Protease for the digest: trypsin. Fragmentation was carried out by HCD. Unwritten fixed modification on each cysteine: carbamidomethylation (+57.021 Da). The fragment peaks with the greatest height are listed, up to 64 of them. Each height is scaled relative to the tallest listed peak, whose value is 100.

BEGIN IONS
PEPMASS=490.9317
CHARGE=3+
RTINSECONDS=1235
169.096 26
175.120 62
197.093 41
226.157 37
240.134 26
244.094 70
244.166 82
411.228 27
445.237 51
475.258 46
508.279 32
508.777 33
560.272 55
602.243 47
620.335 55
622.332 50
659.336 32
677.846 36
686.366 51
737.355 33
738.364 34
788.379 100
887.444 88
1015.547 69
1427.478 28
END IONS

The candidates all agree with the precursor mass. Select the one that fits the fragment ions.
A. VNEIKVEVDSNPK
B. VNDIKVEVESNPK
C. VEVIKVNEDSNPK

Best fit: A
Matched b and y ions: 9 for A, 3 for B and 4 for C.

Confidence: secure, 99%
Peak identities: b2-NH3 197.093 | y2-H2O 226.157 | internal NE 244.094 | y2 244.166 | y4 445.237 | y9++ 508.279 | y9++ iso1 508.777 | y5 560.272 | y11-H2O++ 620.335 | y6 659.336 | y12-NH3++ 677.846 | y12++ 686.366 | y7 788.379 | y8 887.444 | y9 1015.547